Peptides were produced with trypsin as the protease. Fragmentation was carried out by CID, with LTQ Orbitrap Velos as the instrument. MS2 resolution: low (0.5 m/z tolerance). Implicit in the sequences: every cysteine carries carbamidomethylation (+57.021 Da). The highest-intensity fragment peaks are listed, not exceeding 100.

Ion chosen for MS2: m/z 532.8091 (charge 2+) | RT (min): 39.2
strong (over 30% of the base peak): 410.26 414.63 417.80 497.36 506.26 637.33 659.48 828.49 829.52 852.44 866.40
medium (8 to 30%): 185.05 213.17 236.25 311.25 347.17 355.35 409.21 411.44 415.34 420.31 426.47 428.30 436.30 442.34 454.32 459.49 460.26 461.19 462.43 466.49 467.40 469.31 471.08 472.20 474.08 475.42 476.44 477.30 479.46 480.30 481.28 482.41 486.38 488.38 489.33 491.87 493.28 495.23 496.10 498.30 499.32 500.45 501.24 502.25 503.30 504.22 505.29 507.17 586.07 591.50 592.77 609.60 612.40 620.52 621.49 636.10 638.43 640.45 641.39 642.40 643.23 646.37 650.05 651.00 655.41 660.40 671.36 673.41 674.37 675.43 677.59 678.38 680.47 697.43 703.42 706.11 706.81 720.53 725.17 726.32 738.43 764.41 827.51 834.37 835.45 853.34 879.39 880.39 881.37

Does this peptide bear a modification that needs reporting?
Yep: a heavy SILAC label on R10.

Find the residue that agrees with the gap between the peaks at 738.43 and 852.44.
The peaks are 114.01 apart, matching asparagine (N) with residue mass 114.04.

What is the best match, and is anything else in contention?
- LVNTINPGAR(+10.01) 99%

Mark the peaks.
185.05 y1 or a2 | 213.17 b2 | 410.26 y4 | 428.30 b4 | 637.33 y6 | 638.43 y6 M+1 | 655.41 b6 | 738.43 y7 | 852.44 y8 | 853.34 y8 M+1 | 880.39 b9

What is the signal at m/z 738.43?
At m/z 738.43 the ion is y7, which denotes the last 7 residues (TINPGAR), charge 1+.

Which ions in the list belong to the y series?
y4, y6, y7 and y8.